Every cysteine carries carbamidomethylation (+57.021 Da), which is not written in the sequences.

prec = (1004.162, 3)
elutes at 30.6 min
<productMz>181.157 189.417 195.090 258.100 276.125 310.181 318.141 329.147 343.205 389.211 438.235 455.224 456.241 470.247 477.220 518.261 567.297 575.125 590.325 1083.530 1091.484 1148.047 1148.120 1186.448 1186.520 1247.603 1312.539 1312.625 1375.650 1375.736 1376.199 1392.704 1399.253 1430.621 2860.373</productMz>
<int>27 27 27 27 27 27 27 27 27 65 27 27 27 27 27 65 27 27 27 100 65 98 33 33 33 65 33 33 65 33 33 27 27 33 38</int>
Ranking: {"FIQEVVIQHDLEEFEASKETAEQYK": 0.90}
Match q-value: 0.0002
What each peak is: 310.181 y2+; 329.147 AEQ internal; 389.211 b3+; 438.235 y3+; 518.261 b4+; 1083.530 y9+; 1091.484 y18++; 1148.047 y19++; 1375.650 y23++

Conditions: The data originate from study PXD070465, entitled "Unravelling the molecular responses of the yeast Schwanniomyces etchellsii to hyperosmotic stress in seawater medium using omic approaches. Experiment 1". The proteins were cleaved with trypsin. Spectrometer: TripleTOF 6600+.